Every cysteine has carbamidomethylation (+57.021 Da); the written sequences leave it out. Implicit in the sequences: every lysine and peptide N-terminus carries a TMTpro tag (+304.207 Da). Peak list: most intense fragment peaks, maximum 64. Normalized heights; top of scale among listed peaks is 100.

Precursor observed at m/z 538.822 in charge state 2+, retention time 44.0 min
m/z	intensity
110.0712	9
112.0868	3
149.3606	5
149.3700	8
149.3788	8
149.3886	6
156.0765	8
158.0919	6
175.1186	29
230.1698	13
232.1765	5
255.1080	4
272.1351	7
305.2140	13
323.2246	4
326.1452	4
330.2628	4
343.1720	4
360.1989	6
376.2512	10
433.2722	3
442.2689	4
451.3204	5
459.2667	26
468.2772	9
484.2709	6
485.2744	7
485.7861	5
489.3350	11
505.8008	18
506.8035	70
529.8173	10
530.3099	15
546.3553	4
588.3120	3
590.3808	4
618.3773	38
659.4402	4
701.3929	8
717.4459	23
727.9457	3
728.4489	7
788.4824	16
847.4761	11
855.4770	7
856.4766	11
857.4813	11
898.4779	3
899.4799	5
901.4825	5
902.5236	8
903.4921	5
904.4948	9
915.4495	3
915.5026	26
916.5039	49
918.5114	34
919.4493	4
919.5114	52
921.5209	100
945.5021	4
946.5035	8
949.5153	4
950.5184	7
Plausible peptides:
  ALEVANR 99%
Chemical formula: C40[13C]7H82N12[15N]2O14; Share of listed intensity explained: 29%; Backbone bonds with an ion: 6 of 6; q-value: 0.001; Protein: Probable bifunctional dTTP/UTP pyrophosphatase/methyltransferase protein (ASMTL, O95671); Residues: 66-72; Organism: Homo sapiens; Observed mass: 1075.629 Da
Annotated peaks: [(618.3773, "b3"), (175.1186, "y1"), (459.2667, "y4"), (717.4459, "b4"), (788.4824, "b5"), (530.3099, "parent-17^2+"), (305.2140, "tag ion"), (489.3350, "b2"), (529.8173, "parent-18^2+"), (376.2512, "b1"), (902.5236, "b6"), (701.3929, "y6"), (272.1351, "y2-17"), (360.1989, "y3"), (158.0919, "y1-17"), (343.1720, "y3-17"), (590.3808, "a3"), (112.0868, "Imm-R-17"), (588.3120, "y5")]

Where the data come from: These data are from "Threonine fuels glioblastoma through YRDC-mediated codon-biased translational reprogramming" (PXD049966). The sample was sourced from Homo sapiens. Protein cleavage by trypsin. Note that the data were acquired on Orbitrap Fusion Lumos with HCD fragmentation.